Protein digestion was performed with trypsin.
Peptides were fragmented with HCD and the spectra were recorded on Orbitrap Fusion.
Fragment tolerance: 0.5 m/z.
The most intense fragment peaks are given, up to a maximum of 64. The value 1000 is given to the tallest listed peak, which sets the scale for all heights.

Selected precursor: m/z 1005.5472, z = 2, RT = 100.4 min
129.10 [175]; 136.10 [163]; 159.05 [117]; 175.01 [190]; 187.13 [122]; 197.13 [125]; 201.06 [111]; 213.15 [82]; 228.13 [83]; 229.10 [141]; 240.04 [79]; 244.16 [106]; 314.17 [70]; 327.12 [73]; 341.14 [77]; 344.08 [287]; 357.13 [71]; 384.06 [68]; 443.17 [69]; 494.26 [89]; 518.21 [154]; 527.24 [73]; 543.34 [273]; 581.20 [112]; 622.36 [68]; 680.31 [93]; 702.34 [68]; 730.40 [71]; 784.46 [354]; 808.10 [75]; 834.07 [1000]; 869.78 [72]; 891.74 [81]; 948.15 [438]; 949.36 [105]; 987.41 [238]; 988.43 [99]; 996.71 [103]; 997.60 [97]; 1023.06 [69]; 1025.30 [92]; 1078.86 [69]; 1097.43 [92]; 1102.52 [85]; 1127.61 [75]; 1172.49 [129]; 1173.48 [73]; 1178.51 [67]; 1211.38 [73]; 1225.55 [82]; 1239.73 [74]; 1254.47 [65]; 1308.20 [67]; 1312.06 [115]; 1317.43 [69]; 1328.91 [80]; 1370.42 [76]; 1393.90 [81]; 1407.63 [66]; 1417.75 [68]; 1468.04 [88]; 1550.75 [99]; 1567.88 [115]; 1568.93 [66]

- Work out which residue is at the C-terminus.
  Residue: arginine (R).

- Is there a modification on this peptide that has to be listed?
  No modification to report.

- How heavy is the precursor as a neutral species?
  Using (m/z − 1.00728) × 2, the mass is 2009.080 Da.

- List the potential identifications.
  DIDVPAALIDSEIDVLRR (99%)

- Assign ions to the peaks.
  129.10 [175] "?"; 136.10 [163] "?"; 159.05 [117] "?"; 175.01 [190] "y1"; 187.13 [122] "?"; 197.13 [125] "?"; 201.06 [111] "a2"; 213.15 [82] "?"; 228.13 [83] "?"; 229.10 [141] "b2"; 240.04 [79] "?"; 244.16 [106] "?"; 314.17 [70] "y2-NH3"; 327.12 [73] "b3-NH3"; 341.14 [77] "?"; 344.08 [287] "b3"; 357.13 [71] "?"; 384.06 [68] "?"; 443.17 [69] "b4"; 494.26 [89] "?"; 518.21 [154] "?"; 527.24 [73] "?"; 543.34 [273] "y4"; 581.20 [112] "?"; 622.36 [68] "?"; 680.31 [93] "?"; 702.34 [68] "?"; 730.40 [71] "?"; 784.46 [354] "y14++"; 808.10 [75] "?"; 834.07 [1000] "y15++"; 869.78 [72] "?"; 891.74 [81] "y16++"; 948.15 [438] "y17++"; 949.36 [105] "?"; 987.41 [238] "y8"; 988.43 [99] "y8 iso1"; 996.71 [103] "precursor-H2O++"; 997.60 [97] "?"; 1023.06 [69] "?"; 1025.30 [92] "?"; 1078.86 [69] "?"; 1097.43 [92] "?"; 1102.52 [85] "y9"; 1127.61 [75] "?"; 1172.49 [129] "?"; 1173.48 [73] "?"; 1178.51 [67] "?"; 1211.38 [73] "?"; 1225.55 [82] "?"; 1239.73 [74] "b12"; 1254.47 [65] "?"; 1308.20 [67] "?"; 1312.06 [115] "?"; 1317.43 [69] "?"; 1328.91 [80] "?"; 1370.42 [76] "?"; 1393.90 [81] "?"; 1407.63 [66] "?"; 1417.75 [68] "?"; 1468.04 [88] "?"; 1550.75 [99] "y14-NH3"; 1567.88 [115] "y14"; 1568.93 [66] "y14 iso1"

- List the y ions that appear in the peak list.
  y1, y4, y8, y9, y14, y15, y16 and y17.

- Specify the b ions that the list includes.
  b2, b3, b4 and b12.